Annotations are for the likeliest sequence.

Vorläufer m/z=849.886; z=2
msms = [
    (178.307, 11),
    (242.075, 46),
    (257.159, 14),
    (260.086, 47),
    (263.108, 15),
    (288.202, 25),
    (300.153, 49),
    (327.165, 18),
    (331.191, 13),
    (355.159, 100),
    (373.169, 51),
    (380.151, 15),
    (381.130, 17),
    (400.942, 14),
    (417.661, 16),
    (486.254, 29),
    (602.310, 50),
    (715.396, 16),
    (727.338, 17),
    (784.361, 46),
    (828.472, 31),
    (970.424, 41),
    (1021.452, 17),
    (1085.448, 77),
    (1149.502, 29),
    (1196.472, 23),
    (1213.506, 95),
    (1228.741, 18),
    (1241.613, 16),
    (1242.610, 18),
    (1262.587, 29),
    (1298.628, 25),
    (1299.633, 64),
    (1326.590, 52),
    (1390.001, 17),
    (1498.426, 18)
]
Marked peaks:
b2-H2O 242.075
b2 260.086
y2 288.202
b3-H2O 355.159
b3 373.169
b4 486.254
y6 784.361
y8 970.424
y9-CH4SO 1021.452
y9 1085.448
b10 1149.502
y10-NH3 1196.472
y10 1213.506
y11-CH4SO 1262.587
y11 1326.590
Rank 1: (+57.02)-DSLLQDGEFSM(+15.99)DLR - 0.70
Observed mass: 1697.757 Da

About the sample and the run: This sample is of Homo sapiens origin. The digestion used trypsin. Precursors were fragmented using HCD; instrument: Orbitrap Fusion Lumos.